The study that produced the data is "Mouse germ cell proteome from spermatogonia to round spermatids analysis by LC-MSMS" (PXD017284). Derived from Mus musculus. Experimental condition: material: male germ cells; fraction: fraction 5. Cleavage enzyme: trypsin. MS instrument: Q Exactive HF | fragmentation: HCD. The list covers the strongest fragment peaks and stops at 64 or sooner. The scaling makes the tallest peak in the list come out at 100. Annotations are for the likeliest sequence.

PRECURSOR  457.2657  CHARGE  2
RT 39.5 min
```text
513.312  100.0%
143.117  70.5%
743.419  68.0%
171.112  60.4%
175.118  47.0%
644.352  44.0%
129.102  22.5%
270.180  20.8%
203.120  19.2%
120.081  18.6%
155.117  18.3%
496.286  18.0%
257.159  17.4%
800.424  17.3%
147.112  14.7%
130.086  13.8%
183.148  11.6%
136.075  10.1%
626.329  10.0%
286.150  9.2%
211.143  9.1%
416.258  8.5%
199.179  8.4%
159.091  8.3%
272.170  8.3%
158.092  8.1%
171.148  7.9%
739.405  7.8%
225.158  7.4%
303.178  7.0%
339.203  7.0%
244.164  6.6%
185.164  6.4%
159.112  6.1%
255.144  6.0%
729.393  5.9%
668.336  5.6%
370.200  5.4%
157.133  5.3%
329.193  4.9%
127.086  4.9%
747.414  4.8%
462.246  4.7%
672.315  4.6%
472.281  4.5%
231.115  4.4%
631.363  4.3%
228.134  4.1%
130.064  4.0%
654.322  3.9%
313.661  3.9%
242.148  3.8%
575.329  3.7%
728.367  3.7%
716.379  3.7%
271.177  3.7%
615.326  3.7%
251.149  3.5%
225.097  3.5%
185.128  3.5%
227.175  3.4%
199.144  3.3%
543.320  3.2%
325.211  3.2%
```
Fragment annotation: a2 (143.117); y1-NH3 (158.092); b2 (171.112); VV-CO internal (171.148); y1 (175.118); PL-CO internal (183.148); VV internal (199.144); VM-CO internal (203.120); PL internal (211.143); VM internal (231.115); LQ internal (242.148); y4++ (257.159); b3 (270.180); y2-NH3 (286.150); y2 (303.178); PLQ internal (339.203); y3 (416.258); y4-NH3 (496.286); y4 (513.312); y5 (644.352); y6 (743.419)
Top hit: AVVMPLQR
Chance of being right: 99%
PTMs: none
Formula: C40H72N12O10S
Calculated mass: 912.5215 Da
Bond coverage: 6 of 7
Protein: Kinesin-like protein KIF22 (Kif22, Q3V300)
Order not shown by the fragments: A1-V2